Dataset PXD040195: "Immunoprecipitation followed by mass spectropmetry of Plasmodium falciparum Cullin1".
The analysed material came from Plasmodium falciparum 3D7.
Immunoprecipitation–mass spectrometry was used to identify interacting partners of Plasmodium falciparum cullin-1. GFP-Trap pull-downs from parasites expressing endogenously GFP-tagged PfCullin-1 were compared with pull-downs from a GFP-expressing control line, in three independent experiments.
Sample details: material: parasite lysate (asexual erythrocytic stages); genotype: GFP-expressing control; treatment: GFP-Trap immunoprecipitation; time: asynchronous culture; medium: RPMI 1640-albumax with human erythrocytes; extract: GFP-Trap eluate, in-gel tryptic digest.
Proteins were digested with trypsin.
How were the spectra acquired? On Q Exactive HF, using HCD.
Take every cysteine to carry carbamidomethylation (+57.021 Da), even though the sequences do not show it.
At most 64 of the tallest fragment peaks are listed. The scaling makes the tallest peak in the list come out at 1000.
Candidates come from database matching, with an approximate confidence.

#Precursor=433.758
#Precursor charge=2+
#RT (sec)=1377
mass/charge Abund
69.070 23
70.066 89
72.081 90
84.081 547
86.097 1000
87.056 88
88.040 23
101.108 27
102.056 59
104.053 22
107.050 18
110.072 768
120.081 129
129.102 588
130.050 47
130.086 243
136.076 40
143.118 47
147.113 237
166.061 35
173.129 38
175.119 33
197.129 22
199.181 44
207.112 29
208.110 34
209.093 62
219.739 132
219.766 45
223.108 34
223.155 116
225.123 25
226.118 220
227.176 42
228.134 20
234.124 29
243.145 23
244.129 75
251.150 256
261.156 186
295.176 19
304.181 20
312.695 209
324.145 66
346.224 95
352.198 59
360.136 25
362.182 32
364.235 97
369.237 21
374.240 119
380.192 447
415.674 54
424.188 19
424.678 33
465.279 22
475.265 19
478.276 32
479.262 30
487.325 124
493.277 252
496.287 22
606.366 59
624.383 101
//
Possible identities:
- [Acetyl]-SIHLLNK, 99%
Mods: acetylation on the N-terminus
Molecular formula: C39H67N11O11
Peak identities: 147.113 -> y(1), 261.156 -> y(2), 374.240 -> y(3), 487.325 -> y(4), 624.383 -> y(5), 312.695 -> y(5)++, 369.237 -> y(6)++, 130.050 -> b(1), 380.192 -> b(3), 493.277 -> b(4), 606.366 -> b(5), 129.102 -> y(1)-H2O, 130.086 -> y(1)-NH3, 243.145 -> y(2)-H2O, 244.129 -> y(2)-NH3, 304.181 -> y(5)-NH3++, 225.123 -> b(2)-H2O, 362.182 -> b(3)-H2O, 475.265 -> b(4)-H2O, 102.056 -> a(1), 352.198 -> a(3), 465.279 -> a(4), 199.181 -> int(LL-CO), 223.155 -> int(IH-CO), 227.176 -> int(LL), 228.134 -> int(LN), 251.150 -> int(IH), 364.235 -> int(IHL), 478.276 -> int(HLLN), 84.081 -> imm. K-NH3, 86.097 -> imm. L/I, 87.056 -> imm. N, 101.108 -> imm. K, 110.072 -> imm. H